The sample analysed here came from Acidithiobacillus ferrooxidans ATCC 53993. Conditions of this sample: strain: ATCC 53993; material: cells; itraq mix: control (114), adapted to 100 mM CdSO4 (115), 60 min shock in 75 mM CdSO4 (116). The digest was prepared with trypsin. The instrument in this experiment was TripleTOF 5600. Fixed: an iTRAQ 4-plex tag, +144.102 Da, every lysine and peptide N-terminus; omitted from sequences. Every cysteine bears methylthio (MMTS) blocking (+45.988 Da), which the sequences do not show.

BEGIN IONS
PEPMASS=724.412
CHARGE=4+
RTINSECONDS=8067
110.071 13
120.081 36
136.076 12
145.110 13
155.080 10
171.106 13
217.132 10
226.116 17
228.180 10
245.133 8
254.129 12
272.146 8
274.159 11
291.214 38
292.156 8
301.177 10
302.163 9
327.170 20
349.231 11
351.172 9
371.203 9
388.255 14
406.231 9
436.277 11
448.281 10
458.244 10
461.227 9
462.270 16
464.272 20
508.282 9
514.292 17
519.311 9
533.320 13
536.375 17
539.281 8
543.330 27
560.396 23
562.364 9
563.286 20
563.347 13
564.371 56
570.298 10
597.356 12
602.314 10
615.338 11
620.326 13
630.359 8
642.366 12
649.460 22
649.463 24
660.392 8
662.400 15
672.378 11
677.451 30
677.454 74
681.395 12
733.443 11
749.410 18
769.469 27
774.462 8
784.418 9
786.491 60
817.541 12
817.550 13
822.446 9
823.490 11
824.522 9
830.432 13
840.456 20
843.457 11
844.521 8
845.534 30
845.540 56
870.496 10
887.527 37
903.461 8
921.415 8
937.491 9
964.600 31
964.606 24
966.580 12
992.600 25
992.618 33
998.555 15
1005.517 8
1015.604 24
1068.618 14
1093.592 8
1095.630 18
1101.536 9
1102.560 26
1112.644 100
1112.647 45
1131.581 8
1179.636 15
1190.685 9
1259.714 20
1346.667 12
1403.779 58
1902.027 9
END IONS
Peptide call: FKLPAFPTTSIGSFPQTPEIRK
Confidence in the match: secure, 99%
Calculated mass: 2893.6431 Da
Protein: 5-methyltetrahydropteroyltriglutamate--homocysteine methyltransferase (metE, B5ELU7)
Protein positions: 450-471
Residues whose order the peaks leave open: F1-K2, P4-A5, P7-I11, G12-S13, P18-E19, I20-R21
Matched peaks: 120.08 -> imm F; 145.11 -> cleaved tag; 291.21 -> y1; 536.38 -> a2; 560.40 -> y3; 564.37 -> b2; 630.36 -> y9^2; 649.46 -> a3; 677.45 -> b3; 681.40 -> b10-17^2; 769.47 -> y5-17; 786.49 -> y5; 817.55 -> a5; 845.54 -> b5; 887.53 -> y6; 992.62 -> b6; 998.56 -> y7-17; 1015.60 -> y7; 1095.63 -> y8-17; 1112.65 -> y8; 1259.71 -> y9; 1403.78 -> y11